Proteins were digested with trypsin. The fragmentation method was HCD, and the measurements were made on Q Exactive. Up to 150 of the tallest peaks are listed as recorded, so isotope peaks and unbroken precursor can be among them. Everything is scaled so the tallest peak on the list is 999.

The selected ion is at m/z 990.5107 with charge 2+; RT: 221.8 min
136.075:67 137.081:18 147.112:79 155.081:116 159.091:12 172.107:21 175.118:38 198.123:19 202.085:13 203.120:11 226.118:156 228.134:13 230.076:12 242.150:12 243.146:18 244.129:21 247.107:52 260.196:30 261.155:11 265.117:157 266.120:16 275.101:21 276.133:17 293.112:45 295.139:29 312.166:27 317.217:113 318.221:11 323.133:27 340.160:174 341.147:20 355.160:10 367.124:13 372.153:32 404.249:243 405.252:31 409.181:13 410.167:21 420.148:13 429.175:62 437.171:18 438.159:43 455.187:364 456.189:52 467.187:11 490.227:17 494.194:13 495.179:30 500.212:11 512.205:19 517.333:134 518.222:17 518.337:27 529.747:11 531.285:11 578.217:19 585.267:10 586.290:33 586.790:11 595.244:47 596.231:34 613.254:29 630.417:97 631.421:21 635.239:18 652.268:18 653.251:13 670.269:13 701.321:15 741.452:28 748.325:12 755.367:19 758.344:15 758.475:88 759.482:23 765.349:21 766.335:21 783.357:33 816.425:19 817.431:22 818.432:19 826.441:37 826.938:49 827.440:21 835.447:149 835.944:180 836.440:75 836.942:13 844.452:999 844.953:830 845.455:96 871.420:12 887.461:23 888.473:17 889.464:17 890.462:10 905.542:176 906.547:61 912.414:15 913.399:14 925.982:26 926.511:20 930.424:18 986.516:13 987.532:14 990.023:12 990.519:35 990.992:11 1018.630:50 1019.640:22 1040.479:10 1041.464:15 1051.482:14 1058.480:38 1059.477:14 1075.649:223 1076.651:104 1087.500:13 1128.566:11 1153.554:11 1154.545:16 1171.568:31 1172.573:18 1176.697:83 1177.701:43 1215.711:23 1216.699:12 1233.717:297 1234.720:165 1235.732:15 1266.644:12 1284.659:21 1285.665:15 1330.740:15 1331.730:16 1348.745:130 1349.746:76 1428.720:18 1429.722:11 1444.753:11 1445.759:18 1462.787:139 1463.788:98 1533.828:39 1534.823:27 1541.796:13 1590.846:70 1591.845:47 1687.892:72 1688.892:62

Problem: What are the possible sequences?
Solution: EYPGANDGTGLFQLLSGLK
How sure: 99%

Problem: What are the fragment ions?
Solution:
Imm-Y 136.075
y1 147.112
internal PG 155.081
internal PGA 226.118
internal ND 230.076
internal QL 242.150
y2 260.196
a2 265.117
a2 M+1 266.120
b2-H2O 275.101
internal FQ 276.133
b2 293.112
y3 317.217
y3 M+1 318.221
internal PGAN 340.160
b3-H2O 372.153
y4 404.249
y4 M+1 405.252
b4-H2O 429.175
internal PGAND 455.187
internal PGAND M+1 456.189
a5 490.227
b5-H2O 500.212
internal PGANDG 512.205
y5 517.333
b5 518.222
y5 M+1 518.337
y6 630.417
y6 M+1 631.421
y7-NH3 741.452
y7 758.475
y7 M+1 759.482
y17-H2O++ 835.447
y17-NH3++ 835.944
y17-NH3++ M+1 836.440
y17-NH3++ M+2 836.942
y17++ 844.452
y17++ M+1 844.953
y17++ M+2 845.455
y8 905.542
y8 M+1 906.547
y18++ 925.982
y9 1018.630
y9 M+1 1019.640
y10 1075.649
y10 M+1 1076.651
y11 1176.697
y11 M+1 1177.701
y12-H2O 1215.711
y12-NH3 1216.699
y12 1233.717
y12 M+1 1234.720
y12 M+2 1235.732
y13-H2O 1330.740
y13 1348.745
y13 M+1 1349.746
y14-NH3 1445.759
y14 1462.787
y14 M+1 1463.788
y15 1533.828
y15 M+1 1534.823
y16 1590.846
y16 M+1 1591.845
y17 1687.892
y17 M+1 1688.892

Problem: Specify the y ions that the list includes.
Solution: y1, y2, y3, y4, y5, y6, y7, y8, y9, y10, y11, y12, y13, y14, y15, y16, y17 and y18.

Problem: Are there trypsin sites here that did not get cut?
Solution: None present.

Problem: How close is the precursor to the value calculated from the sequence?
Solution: Using the theoretical m/z of 990.5073, one obtains an error of +3.5 ppm.